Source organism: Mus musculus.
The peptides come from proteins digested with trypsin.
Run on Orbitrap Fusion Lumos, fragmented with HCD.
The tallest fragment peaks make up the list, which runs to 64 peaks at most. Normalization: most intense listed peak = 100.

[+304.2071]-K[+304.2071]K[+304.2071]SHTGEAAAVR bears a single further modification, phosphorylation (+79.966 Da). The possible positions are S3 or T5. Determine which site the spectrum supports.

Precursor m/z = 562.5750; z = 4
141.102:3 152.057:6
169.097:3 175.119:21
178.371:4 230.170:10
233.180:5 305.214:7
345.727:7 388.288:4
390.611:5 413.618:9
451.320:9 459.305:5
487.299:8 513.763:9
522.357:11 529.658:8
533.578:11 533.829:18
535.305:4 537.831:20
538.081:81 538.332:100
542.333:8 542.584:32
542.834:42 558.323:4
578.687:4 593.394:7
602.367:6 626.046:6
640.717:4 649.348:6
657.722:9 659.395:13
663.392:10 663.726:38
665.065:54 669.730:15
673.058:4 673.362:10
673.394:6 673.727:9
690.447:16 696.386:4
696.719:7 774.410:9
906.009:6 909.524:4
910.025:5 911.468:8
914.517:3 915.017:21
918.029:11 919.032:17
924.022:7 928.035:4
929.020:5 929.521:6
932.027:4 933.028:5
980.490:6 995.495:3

It sits on S3: [+304.2071]-K[+304.2071]K[+304.2071]S[+79.9663]HTGEAAAVR. On the basis of y8 at 774.410 and y9 at 911.468, the site that fits is S3, not T5.

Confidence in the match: 0.98
Assigned peaks: p-H3PO4++++ 13C at 538.332; p-H3PO4++++ at 538.081; y1 at 175.119; y7 at 673.362; y8 at 774.410; y9 at 911.468; y5 at 487.299; tag ion at 305.214; y10-H3PO4 at 980.490; b2+++ at 390.611; p-NH3++++ at 558.323